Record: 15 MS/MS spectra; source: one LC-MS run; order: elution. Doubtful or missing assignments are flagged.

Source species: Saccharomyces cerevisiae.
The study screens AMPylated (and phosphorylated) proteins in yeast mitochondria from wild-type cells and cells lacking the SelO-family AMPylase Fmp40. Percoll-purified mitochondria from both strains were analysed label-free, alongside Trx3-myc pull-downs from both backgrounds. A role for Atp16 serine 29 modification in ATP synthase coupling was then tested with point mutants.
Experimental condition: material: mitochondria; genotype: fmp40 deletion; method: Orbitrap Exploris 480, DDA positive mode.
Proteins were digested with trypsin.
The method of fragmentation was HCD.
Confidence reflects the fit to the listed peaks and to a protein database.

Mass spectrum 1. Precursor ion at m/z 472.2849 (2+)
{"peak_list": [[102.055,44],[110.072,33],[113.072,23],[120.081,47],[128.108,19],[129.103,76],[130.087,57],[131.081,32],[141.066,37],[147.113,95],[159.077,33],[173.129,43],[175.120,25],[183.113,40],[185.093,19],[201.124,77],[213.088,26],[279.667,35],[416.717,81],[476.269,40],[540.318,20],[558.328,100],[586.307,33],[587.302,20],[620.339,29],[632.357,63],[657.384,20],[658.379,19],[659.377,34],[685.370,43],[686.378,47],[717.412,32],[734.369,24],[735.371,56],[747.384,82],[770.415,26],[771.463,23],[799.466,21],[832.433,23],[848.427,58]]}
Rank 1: no peptide assigned

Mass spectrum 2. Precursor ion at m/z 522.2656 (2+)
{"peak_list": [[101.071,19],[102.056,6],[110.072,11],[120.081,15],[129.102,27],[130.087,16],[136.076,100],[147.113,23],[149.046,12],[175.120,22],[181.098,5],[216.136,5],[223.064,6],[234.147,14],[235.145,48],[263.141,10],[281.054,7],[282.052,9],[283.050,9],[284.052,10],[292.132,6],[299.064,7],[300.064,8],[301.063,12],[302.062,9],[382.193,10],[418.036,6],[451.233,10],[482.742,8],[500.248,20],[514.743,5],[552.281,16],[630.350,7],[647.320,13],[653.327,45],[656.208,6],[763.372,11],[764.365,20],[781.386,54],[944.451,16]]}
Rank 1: RDIDFYSK (80%)
Identified fragments: imm F 120.081; y1-H2O 129.102; y1-NH3 130.087; imm Y 136.076; y1 147.113; y2-H2O 216.136; y2 234.147; b4 500.248; b5 647.320

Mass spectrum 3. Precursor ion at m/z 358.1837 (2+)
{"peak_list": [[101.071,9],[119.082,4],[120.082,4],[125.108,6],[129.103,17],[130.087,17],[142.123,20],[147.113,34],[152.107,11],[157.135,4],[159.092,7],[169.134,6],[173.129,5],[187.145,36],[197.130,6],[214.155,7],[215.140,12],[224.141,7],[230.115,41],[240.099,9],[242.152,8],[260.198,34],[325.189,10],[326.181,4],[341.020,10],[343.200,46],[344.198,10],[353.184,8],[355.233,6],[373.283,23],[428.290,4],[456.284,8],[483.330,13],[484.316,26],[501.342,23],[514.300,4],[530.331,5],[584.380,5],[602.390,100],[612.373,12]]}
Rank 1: not identified

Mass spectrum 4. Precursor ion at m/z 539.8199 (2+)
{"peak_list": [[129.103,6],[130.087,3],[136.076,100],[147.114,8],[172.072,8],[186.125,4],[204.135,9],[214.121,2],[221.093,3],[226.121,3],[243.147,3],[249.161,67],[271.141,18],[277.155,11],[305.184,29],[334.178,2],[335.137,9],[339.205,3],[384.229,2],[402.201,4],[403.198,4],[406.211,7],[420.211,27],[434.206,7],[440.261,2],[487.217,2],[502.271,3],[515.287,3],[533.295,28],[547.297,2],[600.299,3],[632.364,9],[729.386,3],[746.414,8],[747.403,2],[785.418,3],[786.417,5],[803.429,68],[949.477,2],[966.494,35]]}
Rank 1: LYRVELTGK (45%)
Identified fragments: y1-H2O 129.103; y1-NH3 130.087; imm Y 136.076; y1 147.114; y2-H2O 186.125; y2 204.135; a2 249.161; b2 277.155; y3 305.184; b4-NH3 515.287
Probable co-eluting peptide: IYGNVIDTGK, 2+, precursor 540.29. Ions: b3 334.178; y4 420.211; y5 533.295; y6 632.364; y8 803.429; y9 966.494

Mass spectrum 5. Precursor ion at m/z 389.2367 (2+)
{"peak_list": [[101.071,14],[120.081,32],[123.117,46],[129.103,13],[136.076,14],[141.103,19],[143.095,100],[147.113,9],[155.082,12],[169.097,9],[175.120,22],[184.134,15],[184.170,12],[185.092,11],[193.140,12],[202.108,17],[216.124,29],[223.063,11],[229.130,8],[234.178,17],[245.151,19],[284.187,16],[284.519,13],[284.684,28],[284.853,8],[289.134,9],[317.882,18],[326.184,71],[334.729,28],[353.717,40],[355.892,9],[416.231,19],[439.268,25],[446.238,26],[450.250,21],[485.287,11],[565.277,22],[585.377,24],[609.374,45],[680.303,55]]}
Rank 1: unidentified

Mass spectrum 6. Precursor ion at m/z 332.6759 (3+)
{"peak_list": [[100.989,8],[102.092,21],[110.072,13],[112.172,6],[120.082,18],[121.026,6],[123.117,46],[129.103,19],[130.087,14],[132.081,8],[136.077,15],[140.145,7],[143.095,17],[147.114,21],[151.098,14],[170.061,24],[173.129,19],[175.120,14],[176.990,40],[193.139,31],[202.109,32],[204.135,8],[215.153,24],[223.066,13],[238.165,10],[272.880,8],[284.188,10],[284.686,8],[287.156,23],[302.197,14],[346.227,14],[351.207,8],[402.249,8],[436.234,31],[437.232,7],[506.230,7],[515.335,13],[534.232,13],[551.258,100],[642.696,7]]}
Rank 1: no confident match

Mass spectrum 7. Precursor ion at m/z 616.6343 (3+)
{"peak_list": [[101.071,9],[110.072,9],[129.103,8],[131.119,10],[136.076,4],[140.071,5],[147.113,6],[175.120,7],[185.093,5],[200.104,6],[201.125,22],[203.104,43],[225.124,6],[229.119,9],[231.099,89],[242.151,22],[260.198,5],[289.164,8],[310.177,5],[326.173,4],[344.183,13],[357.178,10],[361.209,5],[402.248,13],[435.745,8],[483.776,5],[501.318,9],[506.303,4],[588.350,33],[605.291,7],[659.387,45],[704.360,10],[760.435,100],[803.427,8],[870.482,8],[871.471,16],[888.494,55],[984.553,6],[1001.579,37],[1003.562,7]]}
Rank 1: unknown

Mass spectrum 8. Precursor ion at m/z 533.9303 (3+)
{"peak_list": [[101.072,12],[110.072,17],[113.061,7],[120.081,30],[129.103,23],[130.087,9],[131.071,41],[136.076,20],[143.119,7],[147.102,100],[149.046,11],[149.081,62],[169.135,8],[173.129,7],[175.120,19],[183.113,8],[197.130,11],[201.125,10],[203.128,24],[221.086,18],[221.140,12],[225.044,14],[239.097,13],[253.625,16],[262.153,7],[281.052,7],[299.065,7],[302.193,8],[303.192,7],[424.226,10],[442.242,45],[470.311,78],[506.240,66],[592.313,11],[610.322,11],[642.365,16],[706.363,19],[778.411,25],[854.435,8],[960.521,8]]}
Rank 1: no peptide assigned

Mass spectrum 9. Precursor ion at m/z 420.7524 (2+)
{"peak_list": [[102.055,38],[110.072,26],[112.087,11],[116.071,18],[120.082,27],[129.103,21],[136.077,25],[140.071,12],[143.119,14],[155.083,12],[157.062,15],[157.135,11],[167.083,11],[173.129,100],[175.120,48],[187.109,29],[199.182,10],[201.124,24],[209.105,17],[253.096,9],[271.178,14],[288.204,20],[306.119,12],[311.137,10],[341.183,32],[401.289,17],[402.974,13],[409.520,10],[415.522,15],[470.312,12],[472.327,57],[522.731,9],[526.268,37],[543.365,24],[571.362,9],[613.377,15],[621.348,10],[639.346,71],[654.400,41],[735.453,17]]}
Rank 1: unassigned

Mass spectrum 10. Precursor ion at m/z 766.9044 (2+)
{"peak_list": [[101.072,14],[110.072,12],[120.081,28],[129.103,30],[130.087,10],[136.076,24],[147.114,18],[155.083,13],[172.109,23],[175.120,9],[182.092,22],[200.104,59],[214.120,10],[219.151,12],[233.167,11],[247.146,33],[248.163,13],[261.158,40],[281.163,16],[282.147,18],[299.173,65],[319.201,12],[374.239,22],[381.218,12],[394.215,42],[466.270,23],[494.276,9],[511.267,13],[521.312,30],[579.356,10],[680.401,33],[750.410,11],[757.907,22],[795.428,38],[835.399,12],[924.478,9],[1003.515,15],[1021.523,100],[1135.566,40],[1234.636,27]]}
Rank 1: no reliable match

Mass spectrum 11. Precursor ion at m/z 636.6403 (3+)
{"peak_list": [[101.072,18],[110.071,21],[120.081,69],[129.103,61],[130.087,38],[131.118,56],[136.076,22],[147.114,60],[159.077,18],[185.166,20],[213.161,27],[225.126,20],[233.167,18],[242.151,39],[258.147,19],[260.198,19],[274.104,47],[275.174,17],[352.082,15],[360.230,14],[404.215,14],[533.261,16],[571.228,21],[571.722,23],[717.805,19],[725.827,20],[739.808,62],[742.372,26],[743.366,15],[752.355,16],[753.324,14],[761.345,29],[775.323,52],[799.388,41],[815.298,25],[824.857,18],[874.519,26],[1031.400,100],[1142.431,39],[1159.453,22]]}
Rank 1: TPKTQLENSDNFEEQK (85%)
Formula: C80H126N22O32 | Mass error: +4.3 ppm | Taxon: Saccharomyces cerevisiae
Identified fragments: imm Q 101.072; imm F 120.081; y1-H2O 129.103; y1-NH3 130.087; y1 147.114; y2-NH3 258.147; y2 275.174; y3 404.215; y4 533.261

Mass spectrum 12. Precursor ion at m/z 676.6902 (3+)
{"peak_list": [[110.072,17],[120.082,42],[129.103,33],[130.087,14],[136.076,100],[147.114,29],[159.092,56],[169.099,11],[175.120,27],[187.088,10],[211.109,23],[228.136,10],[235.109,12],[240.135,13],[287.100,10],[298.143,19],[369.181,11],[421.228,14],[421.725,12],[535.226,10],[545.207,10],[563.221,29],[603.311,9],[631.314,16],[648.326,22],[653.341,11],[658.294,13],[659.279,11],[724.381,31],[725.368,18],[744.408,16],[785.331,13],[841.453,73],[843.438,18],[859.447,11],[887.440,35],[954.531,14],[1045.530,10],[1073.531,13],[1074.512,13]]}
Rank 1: not identified

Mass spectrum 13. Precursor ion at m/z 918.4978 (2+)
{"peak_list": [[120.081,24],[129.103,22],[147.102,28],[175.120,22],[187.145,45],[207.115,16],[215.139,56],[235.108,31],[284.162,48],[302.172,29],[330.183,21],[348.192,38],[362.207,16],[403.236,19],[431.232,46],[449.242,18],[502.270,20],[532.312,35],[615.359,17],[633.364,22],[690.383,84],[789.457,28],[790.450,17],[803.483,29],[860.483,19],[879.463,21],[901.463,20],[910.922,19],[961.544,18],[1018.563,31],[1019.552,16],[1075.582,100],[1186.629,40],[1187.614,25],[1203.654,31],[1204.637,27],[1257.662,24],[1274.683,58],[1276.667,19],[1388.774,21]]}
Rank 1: TLSFLAQGGTAVGTGLNTK (90%)
Formula: C80H134N22O27 | Mass error: +1.2 ppm
Identified fragments: imm F 120.081; y1-H2O 129.103; a2 187.145; internal-SF-CO 207.115; b2 215.139; internal-SF 235.108; b3-H2O 284.162; b3 302.172; internal-LSF-H2O 330.183; internal-LSF 348.192; y3 362.207; b4-H2O 431.232; b4 449.242; y5 532.312; b6-H2O 615.359; b6 633.364; y7 690.383; y8 789.457; y9 860.483; y10 961.544; y11 1018.563; y12 1075.582; b13-NH3 1186.629; b13 1203.654; y14-NH3 1257.662; y14 1274.683

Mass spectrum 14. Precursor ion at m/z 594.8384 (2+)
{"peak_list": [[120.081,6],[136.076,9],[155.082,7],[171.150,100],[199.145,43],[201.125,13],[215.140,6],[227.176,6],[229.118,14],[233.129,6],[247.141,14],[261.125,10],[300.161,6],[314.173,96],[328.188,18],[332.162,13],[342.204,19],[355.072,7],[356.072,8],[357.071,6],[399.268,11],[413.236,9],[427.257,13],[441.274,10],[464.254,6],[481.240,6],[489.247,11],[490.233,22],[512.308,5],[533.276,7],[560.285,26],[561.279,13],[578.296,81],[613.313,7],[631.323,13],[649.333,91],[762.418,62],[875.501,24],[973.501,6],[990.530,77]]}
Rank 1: no reliable match

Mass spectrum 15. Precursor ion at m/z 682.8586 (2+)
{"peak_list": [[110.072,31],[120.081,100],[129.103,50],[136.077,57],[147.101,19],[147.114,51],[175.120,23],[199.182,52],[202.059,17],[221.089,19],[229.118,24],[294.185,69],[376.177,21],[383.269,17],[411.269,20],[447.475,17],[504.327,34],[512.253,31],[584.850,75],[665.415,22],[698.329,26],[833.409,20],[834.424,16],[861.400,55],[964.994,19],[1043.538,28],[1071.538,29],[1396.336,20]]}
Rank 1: no confident match